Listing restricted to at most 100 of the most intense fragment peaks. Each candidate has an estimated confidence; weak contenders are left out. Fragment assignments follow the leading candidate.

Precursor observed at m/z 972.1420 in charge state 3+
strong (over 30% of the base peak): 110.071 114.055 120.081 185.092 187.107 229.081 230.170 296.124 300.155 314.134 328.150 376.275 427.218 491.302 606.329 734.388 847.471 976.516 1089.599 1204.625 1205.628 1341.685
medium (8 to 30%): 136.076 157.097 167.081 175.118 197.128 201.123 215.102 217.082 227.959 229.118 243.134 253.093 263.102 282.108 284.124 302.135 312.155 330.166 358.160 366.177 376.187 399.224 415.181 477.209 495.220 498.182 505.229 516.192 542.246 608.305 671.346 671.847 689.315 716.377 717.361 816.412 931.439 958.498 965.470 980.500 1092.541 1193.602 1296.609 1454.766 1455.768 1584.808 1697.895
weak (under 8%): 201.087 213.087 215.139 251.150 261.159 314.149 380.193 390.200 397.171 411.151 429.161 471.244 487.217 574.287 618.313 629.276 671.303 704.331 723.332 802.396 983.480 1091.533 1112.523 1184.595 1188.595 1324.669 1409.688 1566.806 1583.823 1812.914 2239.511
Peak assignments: immonium H 110.071, b1 114.055, immonium F 120.081, int. PS-CO 157.097, int. PS-H2O 167.081, int. PS 185.092, int. VS 187.107, a2 201.087, int. DL-CO 201.123, int. DP 213.087, int. DV 215.102, int. EL-CO 215.139, int. SE 217.082, b2 229.081, int. DL 229.118, tag ion 230.170, int. EL 243.134, int. LH 251.150, int. HD 253.093, int. LF 261.159, int. FD 263.102, int. DVS-H2O 284.124, int. PSE-H2O 296.124, a3 300.155, int. DVS 302.135, int. SEL-H2O 312.155, int. PSE 314.134, b3 328.150, int. SEL 330.166, int. DLE 358.160, int. LHD 366.177, int. LFD 376.187, y1 376.275, int. ELH 380.193, int. ELF 390.200, b4-H2O 397.171, b4 415.181, int. PSEL 427.218, int. DPSE 429.161, int. DLEL 471.244, y2 491.302, int. ELHD 495.220, int. ELFD 505.229, int. PSELF 574.287, y3 606.329, y9++ 671.346, y9++ M+1 671.847, int. PSELFD 689.315, y4-H2O 716.377, y4-NH3 717.361, y4 734.388, y5 847.471, y6-H2O 958.498, y6 976.516, y7 1089.599, y16-NH3++ 1092.541, y18-NH3++ 1184.595, y8 1204.625, y8 M+1 1205.628, y9-NH3 1324.669, y9 1341.685, y10 1454.766, y10 M+1 1455.768, y11 1583.823
Proposed sequence: [Acetyl]-ADVSDPSELFDLELHDLELQDDK[TMT6plex]
Probability: 0.99
Could also be: n/a
Modifications: acetylation on the N-terminus and a TMT 6/10/11-plex tag on K23 | Calculated monoisotopic mass: 2913.3970 Da | Intensity explained: 84% | Bond coverage: 15 of 22 | Protein match: Ribosomal protein S6 kinase (S6k, P91656) | Protein's organism: Drosophila melanogaster | Measured neutral mass: 2913.404 Da | Order taken from the database: D5-L12

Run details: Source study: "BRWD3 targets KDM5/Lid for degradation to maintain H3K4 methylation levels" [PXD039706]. Sampled organism(s): Drosophila melanogaster. Recorded for this sample: material: embryos; time: 18-24 h after egg laying; extract: anti-HA immunoprecipitation; mixed conditions: BRWD3-HA IP and Oregon-R control IP, 3 replicates each. The protease used was trypsin. Acquisition: HCD on Orbitrap Fusion.